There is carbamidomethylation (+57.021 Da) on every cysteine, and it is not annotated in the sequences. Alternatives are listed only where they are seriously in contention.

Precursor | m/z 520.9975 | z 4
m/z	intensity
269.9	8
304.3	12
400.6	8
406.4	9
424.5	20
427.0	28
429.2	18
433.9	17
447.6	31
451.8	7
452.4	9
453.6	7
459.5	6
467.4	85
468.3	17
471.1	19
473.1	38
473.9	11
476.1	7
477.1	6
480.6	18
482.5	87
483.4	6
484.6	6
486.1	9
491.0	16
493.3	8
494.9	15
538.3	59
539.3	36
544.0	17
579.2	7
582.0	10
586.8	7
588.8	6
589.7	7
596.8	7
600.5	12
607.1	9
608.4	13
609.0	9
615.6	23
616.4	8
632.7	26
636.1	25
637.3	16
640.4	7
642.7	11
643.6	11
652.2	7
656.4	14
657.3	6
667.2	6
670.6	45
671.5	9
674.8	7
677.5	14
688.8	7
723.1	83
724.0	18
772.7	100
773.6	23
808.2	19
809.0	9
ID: not identified
Measured neutral mass: 2079.961 Da

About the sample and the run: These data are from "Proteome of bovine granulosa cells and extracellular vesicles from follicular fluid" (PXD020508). The sample analysed here came from Bos taurus. The sample: material: follicular fluid extracellular vesicles; setting: small antral follicles 3-6 mm; extract: SDS-PAGE 10 bands, in-gel trypsin digest. Protease used: trypsin. The data come from LTQ Orbitrap Velos. Fragment m/z values are accurate only to about 0.5.